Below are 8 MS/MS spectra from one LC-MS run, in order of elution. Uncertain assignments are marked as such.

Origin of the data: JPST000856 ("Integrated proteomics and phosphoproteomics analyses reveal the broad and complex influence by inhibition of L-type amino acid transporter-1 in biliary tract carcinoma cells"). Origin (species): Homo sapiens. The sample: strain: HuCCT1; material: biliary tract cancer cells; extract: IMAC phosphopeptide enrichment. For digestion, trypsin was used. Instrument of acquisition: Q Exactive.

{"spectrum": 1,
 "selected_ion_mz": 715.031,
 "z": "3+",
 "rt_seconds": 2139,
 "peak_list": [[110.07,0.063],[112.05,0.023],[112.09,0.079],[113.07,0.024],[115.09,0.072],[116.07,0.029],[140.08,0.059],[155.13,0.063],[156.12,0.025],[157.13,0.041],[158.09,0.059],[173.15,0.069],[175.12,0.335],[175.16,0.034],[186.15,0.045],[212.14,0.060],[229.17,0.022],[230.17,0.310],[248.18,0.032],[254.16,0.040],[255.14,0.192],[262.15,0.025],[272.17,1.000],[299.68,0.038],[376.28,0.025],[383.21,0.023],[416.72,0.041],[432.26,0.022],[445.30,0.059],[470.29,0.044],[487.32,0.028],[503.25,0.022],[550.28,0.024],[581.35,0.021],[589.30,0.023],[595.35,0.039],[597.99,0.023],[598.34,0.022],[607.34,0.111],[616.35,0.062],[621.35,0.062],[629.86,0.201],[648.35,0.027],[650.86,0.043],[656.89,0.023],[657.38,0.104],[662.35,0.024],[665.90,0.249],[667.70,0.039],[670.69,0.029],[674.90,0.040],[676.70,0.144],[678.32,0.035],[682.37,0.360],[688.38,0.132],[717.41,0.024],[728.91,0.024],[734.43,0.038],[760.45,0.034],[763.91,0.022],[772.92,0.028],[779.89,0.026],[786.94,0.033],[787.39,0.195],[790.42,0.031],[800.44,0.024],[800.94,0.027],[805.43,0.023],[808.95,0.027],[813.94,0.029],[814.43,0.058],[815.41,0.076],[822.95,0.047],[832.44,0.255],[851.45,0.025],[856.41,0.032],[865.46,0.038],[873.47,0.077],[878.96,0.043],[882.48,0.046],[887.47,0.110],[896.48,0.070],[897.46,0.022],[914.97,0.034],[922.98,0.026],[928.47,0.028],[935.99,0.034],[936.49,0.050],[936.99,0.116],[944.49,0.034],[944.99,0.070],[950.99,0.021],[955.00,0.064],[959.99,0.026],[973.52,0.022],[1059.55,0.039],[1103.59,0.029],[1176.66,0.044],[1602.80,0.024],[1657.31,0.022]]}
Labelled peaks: imm R-NH3 at 112.09; y1-NH3 at 158.09; y1 at 175.12; cleaved tag at 230.17; y2-H2O at 254.16; y2-NH3 at 255.14; y2 at 272.17; b3-H2O 2+ at 299.68; y3-H2O at 383.21; b5 2+ at 416.72; b2-NH3 at 470.29; b2 at 487.32; y5 at 589.30; b6 2+ at 595.35; y9-H3PO4 2+ at 607.34; b7-H3PO4 2+ at 629.86; prec-H3PO4 3+ at 682.37; b4 at 717.41; b9-H3PO4 2+ at 728.91; y12-H3PO4 2+ at 779.89; y7 at 787.39; b5-H2O at 814.43; b5-NH3 at 815.41; b11-H3PO4 2+ at 822.95; b5 at 832.44; y8-H3PO4 at 856.41; b12-H3PO4 2+ at 887.47
Potential peptides:
#1 (tmt)-TRETDK(tmt)S(ph)PTSTEPR - 0.99
Modifications: a TMT 6/10/11-plex tag on the N-terminus, a TMT 6/10/11-plex tag on K6 and phosphorylation on S7 | Chemical formula: C80[13C]8H150N23[15N]2O34P | Bonds covered: 8 of 13 | Protein's organism: Homo sapiens | Precursor neutral mass: 2142.071 Da

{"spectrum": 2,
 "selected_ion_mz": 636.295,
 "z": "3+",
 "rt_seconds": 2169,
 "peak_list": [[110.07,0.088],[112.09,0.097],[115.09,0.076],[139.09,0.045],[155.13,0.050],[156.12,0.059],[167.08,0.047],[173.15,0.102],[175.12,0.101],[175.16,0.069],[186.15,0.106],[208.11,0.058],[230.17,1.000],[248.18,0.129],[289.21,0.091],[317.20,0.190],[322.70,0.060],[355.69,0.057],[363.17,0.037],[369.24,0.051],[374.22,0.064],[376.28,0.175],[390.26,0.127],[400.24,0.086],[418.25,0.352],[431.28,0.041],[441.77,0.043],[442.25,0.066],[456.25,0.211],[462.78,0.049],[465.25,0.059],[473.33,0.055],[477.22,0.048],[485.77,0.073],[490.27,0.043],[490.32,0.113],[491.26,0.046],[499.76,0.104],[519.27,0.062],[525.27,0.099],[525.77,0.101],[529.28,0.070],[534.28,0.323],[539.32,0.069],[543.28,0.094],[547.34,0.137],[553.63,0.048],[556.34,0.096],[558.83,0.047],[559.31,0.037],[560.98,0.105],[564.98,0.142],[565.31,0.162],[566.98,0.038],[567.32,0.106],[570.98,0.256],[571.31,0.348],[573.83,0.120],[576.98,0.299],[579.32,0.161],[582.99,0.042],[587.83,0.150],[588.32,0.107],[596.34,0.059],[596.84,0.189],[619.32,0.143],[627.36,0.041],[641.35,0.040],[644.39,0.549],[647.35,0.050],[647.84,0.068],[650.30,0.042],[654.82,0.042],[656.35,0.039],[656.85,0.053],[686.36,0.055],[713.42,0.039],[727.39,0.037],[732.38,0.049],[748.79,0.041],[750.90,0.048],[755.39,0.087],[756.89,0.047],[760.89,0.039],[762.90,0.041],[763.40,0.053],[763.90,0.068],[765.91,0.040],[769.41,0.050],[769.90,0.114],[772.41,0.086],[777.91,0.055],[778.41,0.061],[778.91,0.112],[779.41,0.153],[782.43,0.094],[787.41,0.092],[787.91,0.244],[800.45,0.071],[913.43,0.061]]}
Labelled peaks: imm R-NH3 at 112.09; cleaved tag at 230.17; a1 at 289.21; b1 at 317.20; y4 2+ at 322.70; y1 at 376.28; a2 at 390.26; b2-H2O at 400.24; b2 at 418.25; b7-H3PO4 2+ at 456.25; y2 at 490.32; b8-H3PO4 2+ at 499.76; y3 at 547.34; y4-NH3 at 627.36; b5-H3PO4 at 641.35; y4 at 644.39; y5-H3PO4 at 713.42; b6-H3PO4 at 755.39; y6-H3PO4 at 800.45
Potential peptides:
#1 (tmt)-STPGS(ph)NRSS(ph)PGNK(tmt) - 0.45
#2 (tmt)-ST(ph)PGSNRSS(ph)PGNK(tmt) - 0.35
Precursor neutral mass: 1905.863 Da

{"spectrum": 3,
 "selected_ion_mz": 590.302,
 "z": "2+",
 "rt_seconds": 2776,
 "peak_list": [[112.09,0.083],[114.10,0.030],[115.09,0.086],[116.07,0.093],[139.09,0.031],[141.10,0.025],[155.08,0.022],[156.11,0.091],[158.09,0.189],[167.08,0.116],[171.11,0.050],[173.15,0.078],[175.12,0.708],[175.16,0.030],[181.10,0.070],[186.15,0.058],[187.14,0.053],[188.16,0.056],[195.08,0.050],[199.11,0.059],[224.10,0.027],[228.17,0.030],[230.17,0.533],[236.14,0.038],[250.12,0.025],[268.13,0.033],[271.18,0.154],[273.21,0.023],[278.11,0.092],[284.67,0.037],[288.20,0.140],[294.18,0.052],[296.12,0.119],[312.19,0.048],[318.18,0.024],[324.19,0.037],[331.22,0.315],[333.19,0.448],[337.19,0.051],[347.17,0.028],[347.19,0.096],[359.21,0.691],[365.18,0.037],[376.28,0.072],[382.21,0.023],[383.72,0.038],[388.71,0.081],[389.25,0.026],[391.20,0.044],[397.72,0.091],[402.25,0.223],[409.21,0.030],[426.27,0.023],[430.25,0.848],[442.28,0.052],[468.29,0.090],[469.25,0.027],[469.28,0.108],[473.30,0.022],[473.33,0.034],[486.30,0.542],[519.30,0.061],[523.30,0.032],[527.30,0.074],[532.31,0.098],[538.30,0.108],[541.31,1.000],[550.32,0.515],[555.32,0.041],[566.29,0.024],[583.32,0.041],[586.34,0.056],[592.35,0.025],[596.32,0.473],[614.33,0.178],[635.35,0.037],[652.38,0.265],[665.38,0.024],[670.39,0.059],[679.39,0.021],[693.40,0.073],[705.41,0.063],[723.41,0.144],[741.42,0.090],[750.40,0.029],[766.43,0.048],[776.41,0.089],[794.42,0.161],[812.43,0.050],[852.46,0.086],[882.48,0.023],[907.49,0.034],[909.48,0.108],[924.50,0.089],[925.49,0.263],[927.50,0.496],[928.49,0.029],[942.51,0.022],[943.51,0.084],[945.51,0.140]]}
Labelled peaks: imm R-NH3 at 112.09; y1-NH3 at 158.09; int. PT-CO at 171.11; y1 at 175.12; int. PT-H2O at 181.10; int. PT at 199.11; cleaved tag at 230.17; y2-NH3 at 271.18; y2 at 288.20; int. PTL-H2O at 294.18; int. PTL at 312.19; a1 at 331.22; b1 at 359.21; y3 at 389.25; a2 at 402.25; b2 at 430.25; y4-H2O at 468.29; y4-NH3 at 469.28; y4 at 486.30; b3 at 527.30; prec-H3PO4 2+ at 541.31; y5-H3PO4 at 555.32; b4-H3PO4 at 596.32; y6-H3PO4 at 652.38; y7-H3PO4 at 723.41; b6-H3PO4 at 794.42
Potential peptides:
#1 (tmt)-EAPS(ph)PTLR - 0.99
Modifications: a TMT 6/10/11-plex tag on the N-terminus and phosphorylation on S4 | Chemical formula: C45[13C]4H84N12[15N]O18P | Bonds covered: 7 of 7 | Protein's organism: Homo sapiens | Precursor neutral mass: 1178.589 Da

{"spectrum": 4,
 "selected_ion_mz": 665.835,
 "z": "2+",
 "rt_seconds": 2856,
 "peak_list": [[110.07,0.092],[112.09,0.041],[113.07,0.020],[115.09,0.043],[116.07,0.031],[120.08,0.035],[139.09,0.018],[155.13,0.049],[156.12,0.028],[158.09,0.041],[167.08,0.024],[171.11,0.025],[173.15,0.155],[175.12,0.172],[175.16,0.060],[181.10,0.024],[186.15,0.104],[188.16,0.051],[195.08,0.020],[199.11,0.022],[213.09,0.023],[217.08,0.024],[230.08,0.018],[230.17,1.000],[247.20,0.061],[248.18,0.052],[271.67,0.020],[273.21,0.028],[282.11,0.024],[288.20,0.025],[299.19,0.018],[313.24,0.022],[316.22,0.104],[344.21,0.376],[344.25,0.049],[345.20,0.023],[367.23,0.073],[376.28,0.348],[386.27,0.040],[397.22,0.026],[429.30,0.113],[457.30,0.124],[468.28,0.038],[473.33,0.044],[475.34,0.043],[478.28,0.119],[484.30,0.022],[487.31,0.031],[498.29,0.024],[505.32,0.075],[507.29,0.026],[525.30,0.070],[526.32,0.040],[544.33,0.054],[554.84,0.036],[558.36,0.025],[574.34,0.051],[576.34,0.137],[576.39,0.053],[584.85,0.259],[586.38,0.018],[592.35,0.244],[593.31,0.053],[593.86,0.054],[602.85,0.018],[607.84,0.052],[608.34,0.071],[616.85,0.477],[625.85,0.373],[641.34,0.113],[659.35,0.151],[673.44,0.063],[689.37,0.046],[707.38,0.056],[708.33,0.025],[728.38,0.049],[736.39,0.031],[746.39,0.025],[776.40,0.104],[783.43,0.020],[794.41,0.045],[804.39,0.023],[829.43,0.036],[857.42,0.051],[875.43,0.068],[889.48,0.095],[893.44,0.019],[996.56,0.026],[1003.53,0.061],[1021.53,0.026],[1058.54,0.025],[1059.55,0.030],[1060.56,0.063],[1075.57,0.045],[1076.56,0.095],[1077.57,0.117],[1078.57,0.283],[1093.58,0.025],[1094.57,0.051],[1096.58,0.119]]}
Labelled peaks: cleaved tag at 230.17; a1 at 316.22; b1 at 344.21; y1 at 376.28; a2 at 429.30; b2 at 457.30; y2-H2O at 487.31; y2 at 505.32; b3-H2O at 526.32; b3 at 544.33; y3-H3PO4 at 574.34; prec-H3PO4 2+ at 616.85; b4-H2O at 641.34; b4 at 659.35; y4-H3PO4 at 689.37; b5-H3PO4 at 728.38; y5-H3PO4 at 776.40; b6-H3PO4 at 857.42; y6-H3PO4 at 889.48
Potential peptides:
#1 (tmt)-NLSDS(ph)EK(tmt) - 0.70
#2 (tmt)-NLS(ph)DSEK(tmt) - 0.30
Protein's organism: Homo sapiens | Precursor neutral mass: 1329.655 Da

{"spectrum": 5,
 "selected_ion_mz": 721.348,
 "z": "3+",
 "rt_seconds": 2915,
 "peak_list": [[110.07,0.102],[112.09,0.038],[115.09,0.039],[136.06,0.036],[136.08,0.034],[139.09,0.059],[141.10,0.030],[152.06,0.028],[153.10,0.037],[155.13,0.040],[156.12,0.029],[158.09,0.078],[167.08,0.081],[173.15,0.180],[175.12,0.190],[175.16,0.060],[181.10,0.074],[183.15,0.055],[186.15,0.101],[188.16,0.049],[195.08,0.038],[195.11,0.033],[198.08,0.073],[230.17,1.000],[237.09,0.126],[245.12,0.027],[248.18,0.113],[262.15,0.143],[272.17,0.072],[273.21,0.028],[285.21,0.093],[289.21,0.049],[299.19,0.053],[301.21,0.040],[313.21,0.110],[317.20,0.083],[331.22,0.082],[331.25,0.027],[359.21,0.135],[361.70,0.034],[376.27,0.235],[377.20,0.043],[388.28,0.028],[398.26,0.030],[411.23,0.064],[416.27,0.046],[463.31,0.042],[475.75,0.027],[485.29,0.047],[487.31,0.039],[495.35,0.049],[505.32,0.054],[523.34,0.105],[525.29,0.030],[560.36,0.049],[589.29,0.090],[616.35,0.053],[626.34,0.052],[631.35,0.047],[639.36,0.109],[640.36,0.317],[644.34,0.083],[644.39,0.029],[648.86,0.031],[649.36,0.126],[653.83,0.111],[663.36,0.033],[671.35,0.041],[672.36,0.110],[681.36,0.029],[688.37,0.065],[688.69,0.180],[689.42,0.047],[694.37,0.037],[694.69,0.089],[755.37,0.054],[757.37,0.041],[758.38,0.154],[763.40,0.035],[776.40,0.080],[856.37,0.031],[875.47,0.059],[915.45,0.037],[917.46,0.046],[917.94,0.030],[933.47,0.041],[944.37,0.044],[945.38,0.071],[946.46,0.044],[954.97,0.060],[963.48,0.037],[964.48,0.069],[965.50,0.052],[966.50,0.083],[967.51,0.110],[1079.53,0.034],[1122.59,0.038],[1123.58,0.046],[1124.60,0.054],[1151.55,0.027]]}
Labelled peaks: imm R-NH3 at 112.09; cleaved tag at 230.17; a1 at 289.21; b1 at 317.20; y1 at 376.27; a2 at 388.28; b2-H2O at 398.26; y4 2+ at 411.23; b2 at 416.27; y5 2+ at 475.75; b3-H3PO4 at 485.29; y2-H2O at 487.31; y2 at 505.32; y3-NH3 at 644.39; y8 2+ at 653.83; prec-H3PO4 3+ at 688.69; b6-H3PO4 at 758.38; b6 at 856.37; y5-NH3 at 933.47; y6 at 1079.53
Potential peptides:
#1 (tmt)-SVS(ph)GTDVQEEC(cam)REK(tmt) - 0.80
#2 (tmt)-SVSGT(ph)DVQEEC(cam)REK(tmt) - 0.15
Protein's organism: Homo sapiens | Precursor neutral mass: 2161.022 Da

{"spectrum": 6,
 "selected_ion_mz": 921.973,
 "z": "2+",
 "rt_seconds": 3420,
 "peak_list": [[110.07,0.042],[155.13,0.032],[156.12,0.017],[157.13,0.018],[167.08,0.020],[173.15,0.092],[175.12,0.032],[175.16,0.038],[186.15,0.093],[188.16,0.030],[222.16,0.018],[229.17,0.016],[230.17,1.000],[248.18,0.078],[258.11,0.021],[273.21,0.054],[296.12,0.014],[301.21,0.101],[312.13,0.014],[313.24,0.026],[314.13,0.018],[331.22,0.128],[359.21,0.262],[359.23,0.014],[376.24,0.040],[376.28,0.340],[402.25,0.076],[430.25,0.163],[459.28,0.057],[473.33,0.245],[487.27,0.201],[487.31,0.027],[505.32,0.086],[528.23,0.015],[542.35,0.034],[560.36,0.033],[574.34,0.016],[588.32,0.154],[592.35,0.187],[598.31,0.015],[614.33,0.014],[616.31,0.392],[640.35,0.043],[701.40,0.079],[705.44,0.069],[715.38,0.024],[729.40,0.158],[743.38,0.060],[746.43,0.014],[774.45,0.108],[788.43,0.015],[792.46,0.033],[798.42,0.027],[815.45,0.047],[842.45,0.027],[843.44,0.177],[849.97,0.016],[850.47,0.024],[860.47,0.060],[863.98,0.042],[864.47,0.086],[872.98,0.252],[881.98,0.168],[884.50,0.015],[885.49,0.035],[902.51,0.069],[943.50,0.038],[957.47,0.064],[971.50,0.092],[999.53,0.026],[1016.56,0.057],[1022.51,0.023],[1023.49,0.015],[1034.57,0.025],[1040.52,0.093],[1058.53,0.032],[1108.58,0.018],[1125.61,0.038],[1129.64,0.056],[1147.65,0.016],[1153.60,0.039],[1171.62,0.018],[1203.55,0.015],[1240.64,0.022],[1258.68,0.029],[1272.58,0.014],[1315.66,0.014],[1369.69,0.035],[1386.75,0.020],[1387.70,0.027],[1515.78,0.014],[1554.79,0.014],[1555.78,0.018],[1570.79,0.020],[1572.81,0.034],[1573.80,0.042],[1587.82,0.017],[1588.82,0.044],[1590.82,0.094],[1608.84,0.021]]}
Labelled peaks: cleaved tag at 230.17; int. QE at 258.11; a1 at 331.22; b1 at 359.21; y1 at 376.28; a2 at 459.28; b2 at 487.27; y2-H2O at 487.31; y2 at 505.32; y3-H2O at 574.34; a3 at 588.32; y3 at 592.35; b3-H2O at 598.31; b3 at 616.31; a4 at 701.40; y4 at 705.44; b4 at 729.40; y5-H3PO4 at 774.45; a5 at 815.45; b5 at 843.44; prec-H3PO4 2+ at 872.98; y6-H3PO4 at 902.51; a6 at 943.50; b6 at 971.50; y7-H3PO4 at 1016.56; b7-H3PO4 at 1040.52; y8-H3PO4 at 1129.64; b8-H3PO4 at 1153.60; b9-H3PO4 at 1240.64; y9-H3PO4 at 1258.68; y10-H3PO4 at 1386.75
Potential peptides:
#1 (tmt)-EQELNQS(ph)ISEK(tmt) - 0.90
Modifications: a TMT 6/10/11-plex tag on the N-terminus, phosphorylation on S7 and a TMT 6/10/11-plex tag on K11 | Chemical formula: C69[13C]8H130N17[15N]2O30P | Bonds covered: 10 of 10 | Protein's organism: Homo sapiens | Precursor neutral mass: 1841.931 Da

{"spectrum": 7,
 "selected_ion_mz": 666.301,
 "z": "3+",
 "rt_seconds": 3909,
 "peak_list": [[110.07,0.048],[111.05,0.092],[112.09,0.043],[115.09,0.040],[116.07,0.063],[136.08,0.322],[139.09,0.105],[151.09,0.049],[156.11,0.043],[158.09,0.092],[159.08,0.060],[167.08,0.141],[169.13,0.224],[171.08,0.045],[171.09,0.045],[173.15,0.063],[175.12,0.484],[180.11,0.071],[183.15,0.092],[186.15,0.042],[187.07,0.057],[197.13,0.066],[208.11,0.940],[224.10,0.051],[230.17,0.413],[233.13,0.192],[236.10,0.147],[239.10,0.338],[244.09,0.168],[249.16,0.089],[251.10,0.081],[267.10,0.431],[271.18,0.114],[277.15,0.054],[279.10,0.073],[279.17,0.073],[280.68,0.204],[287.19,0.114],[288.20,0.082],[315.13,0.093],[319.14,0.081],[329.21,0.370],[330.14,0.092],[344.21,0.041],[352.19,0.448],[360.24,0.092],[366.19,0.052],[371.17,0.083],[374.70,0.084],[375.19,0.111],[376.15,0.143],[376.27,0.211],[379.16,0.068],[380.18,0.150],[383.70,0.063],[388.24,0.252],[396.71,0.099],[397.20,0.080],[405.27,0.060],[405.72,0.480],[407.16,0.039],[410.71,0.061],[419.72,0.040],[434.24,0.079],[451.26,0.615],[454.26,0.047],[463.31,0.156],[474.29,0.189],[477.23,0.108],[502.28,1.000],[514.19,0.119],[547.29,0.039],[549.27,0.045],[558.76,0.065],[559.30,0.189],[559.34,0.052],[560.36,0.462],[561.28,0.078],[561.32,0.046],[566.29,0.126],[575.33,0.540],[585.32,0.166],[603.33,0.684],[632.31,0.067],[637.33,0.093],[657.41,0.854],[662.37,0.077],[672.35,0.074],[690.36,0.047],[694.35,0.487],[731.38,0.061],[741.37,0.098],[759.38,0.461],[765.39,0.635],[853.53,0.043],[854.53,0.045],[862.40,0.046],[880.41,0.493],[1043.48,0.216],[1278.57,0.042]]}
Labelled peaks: imm R-NH3 at 112.09; imm Y at 136.08; y1-NH3 at 158.09; y1 at 175.12; cleaved tag at 230.17; int. DAG at 244.09; y2-NH3 at 271.18; b1 at 287.19; y2 at 288.20; int. DAGA at 315.13; a2 at 360.24; int. PYD at 376.15; b2 at 388.24; int. YDAG at 407.16; y3-NH3 at 434.24; y3 at 451.26; a3 at 474.29; b3 at 502.28; y4-NH3 at 549.27; y4 at 566.29; a4 at 575.33; b4-H2O at 585.32; b4 at 603.33; y5 at 637.33; a5 at 662.37; b5-H2O at 672.35; b5 at 690.36; y6 at 694.35; b6-H3PO4 at 759.38; y7 at 765.39; y8-H2O at 862.40; y8 at 880.41; y9 at 1043.48
Potential peptides:
#1 (tmt)-GTNTSS(ph)PYDAGADYLR - 0.95
Modifications: a TMT 6/10/11-plex tag on the N-terminus and phosphorylation on S6 | Chemical formula: C79[13C]4H127N21[15N]O33P | Bonds covered: 14 of 15 | Protein's organism: Homo sapiens | Precursor neutral mass: 1995.881 Da

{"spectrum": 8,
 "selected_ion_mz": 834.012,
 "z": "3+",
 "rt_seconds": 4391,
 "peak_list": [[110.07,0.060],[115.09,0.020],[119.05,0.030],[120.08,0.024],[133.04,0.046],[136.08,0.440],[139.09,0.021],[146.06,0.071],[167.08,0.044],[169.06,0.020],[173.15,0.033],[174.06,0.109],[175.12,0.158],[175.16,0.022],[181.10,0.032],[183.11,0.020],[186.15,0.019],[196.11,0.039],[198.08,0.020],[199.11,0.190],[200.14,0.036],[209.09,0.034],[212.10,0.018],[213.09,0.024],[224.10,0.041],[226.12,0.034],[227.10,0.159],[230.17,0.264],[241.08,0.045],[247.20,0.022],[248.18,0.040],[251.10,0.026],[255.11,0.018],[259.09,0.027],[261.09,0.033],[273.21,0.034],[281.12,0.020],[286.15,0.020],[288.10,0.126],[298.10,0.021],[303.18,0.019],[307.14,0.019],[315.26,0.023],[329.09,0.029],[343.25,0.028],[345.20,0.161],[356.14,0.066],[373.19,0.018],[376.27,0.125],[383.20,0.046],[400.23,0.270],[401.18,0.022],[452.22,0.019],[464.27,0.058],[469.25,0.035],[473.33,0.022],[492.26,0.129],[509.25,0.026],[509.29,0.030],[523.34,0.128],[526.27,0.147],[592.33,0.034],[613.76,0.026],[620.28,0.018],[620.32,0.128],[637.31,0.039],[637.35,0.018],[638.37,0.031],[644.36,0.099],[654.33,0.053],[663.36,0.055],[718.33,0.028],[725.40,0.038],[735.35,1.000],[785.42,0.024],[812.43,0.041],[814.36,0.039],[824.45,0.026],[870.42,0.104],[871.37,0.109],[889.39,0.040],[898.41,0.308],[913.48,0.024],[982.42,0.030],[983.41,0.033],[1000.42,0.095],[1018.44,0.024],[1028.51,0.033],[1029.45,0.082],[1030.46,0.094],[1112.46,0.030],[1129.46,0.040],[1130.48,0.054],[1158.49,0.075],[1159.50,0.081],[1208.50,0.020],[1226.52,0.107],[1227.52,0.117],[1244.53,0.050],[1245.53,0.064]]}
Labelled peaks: imm F at 120.08; imm C(cam) at 133.04; a1 at 146.06; b1 at 174.06; cleaved tag at 230.17; b2 at 288.10; a3 at 373.19; y1 at 376.27; b3 at 401.18; y2 at 523.34; y3 at 638.37; y4 at 725.40; y5 at 812.43; y6 at 913.48; y7 at 1028.51
Potential peptides:
#1 (ac)-MNISGSSC(cam)GS(ph)PNSADTSSDFK(tmt) - 0.55
#2 (ac)-MNISGSSC(cam)GSPNS(ph)ADTSSDFK(tmt) - 0.15
#3 (ac)-MNISGSS(ph)C(cam)GSPNSADTSSDFK(tmt) - 0.05
#4 (ac)-MNISGS(ph)SC(cam)GSPNSADTSSDFK(tmt) - 0.05
Protein's organism: Homo sapiens | Precursor neutral mass: 2499.014 Da